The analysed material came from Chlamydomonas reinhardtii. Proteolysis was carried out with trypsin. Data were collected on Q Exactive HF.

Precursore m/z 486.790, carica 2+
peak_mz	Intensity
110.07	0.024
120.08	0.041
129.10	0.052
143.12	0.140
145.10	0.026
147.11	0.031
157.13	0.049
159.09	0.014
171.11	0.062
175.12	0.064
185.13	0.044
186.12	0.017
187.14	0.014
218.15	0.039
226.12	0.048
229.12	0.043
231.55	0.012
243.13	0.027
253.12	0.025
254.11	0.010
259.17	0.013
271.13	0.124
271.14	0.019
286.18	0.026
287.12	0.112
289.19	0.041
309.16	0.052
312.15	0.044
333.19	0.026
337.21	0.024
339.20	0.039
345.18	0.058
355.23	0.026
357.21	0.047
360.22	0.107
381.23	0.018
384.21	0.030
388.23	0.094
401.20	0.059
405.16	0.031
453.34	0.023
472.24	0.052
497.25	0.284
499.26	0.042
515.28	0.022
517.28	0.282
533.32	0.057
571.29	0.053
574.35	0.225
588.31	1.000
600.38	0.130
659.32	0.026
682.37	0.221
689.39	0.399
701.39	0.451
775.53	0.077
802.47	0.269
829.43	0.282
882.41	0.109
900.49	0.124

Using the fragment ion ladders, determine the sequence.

For the precursor at m/z 486.790 in charge state 2+, the neutral mass is 971.565 Da.

The y-ion series, read from the C-terminus, with a start of 19.018 (water plus a proton):
y1 147.11: +128.09 = K
y2 218.15: +71.04 = A
y3 289.19: +71.04 = A
y4 360.22: +71.03 = A
y6 574.35: +214.13 = a gap consistent with L/I + T
y7 689.39: +115.04 = D
y8 802.47: +113.08 = L/I
Step from the final y ion to the whole peptide (MH+): 170.10 = a gap consistent with A + V, or G + L/I

Sequence with mass gaps: <gap 170.10>LD<gap 214.13>AAAK. L stands for leucine or isoleucine, which have the same mass.

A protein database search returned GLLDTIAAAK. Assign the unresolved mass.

GL weighs 170.106, for the gap of 170.10.
TI weighs 214.132, for the gap of 214.13.
The peptide's calculated mass is 971.565 Da.

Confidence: 0.99
Explained peaks: y1 +K (147.11) | y2 +A (218.15) | y3 +A (289.19) | y4 +A (360.22) | y6 +TI (574.35) | y7 +D (689.39) | y8 +L (802.47) | b2 +GL (171.11) | y1-H2O (129.10) | a2 (143.12) | internal TIAA (357.21) | internal DTIA (401.20)